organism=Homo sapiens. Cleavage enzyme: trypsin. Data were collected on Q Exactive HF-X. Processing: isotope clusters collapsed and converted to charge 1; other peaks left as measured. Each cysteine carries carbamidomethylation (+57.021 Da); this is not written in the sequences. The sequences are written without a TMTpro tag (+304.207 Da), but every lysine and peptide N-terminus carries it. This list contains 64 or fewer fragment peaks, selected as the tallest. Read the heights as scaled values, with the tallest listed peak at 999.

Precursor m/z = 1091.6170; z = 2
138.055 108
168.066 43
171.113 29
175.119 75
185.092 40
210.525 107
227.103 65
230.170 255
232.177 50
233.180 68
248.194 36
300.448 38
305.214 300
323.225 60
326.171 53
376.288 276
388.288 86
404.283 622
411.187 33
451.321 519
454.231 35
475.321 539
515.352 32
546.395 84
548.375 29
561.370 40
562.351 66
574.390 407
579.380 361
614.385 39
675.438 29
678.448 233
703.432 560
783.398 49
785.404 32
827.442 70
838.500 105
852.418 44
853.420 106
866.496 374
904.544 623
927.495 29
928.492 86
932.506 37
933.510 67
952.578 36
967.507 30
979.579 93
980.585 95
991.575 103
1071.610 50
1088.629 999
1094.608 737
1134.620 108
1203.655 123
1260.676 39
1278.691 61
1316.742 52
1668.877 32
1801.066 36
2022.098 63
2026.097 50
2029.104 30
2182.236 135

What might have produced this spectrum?
  VAVEYLDPSPEVQK | 0.99

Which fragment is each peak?
1088.629 = y7, 1094.608 = b7, 904.544 = y5, 404.283 = b1, 703.432 = b4, 475.321 = b2, 451.321 = y1, 574.390 = b3, 866.496 = b5, 579.380 = y2, 305.214 = tag ion, 376.288 = a1, 678.448 = y3, 2182.236 = parent, 1203.655 = y8, 838.500 = a5, 991.575 = y6, 980.585 = b6 13C, 979.579 = b6, 546.395 = a3, 562.351 = y2-NH3, 227.103 = int PE, 1278.691 = b9, 326.171 = int LDP, 1316.742 = y9, 1071.610 = y7-NH3, 185.092 = int PS, 561.370 = y2-H2O, 1260.676 = b9-H2O, 454.231 = int PEVQ, 411.187 = int PSPE, 171.113 = int AV, 675.438 = a4

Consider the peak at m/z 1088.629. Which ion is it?
m/z 1088.629 is assigned as y7, that is, the last 7 residues (PSPEVQK), charge 1+.

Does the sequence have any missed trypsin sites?
Missed cleavages: none.